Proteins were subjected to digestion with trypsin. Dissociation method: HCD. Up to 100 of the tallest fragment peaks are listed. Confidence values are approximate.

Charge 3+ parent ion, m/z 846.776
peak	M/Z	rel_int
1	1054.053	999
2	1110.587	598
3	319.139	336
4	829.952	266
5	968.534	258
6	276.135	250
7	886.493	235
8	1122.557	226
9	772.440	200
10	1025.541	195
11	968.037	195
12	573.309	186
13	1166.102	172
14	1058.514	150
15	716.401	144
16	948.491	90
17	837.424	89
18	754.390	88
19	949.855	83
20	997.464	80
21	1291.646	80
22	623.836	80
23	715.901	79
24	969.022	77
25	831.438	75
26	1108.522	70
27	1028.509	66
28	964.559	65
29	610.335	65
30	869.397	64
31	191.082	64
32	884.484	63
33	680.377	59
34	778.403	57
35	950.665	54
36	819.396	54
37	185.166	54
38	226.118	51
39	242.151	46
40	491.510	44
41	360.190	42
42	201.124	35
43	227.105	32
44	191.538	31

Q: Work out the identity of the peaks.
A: y20(2+) at 1054.053; b20(2+) at 1110.587; b2 at 319.139; y16(2+) at 829.952; y18(2+) 13C at 968.534; y17(2+) at 886.493; y15(2+) at 772.440; y19(2+) at 1025.541; y18(2+) at 968.037; y11(2+) at 573.309; y22-NH3(2+) at 1166.102; y12(2+) at 623.836; y14(2+) at 715.901; b9 at 1108.522; y6 at 610.335; b1 at 191.082; y13(2+) at 680.377; int(QI) at 242.151

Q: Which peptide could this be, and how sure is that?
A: {"[Carbamyl]-FQIGDYLDIAITPPNRAPPPSGR": "99%"}

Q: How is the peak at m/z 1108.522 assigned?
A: The identity of the m/z 1108.522 peak is b9: the first 9 residues (FQIGDYLDI), charge 1+.

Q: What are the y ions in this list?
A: y6, y11, y12, y13, y14, y15, y16, y17, y18, y19 and y20.

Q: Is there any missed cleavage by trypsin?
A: Uncut after R16; total 1.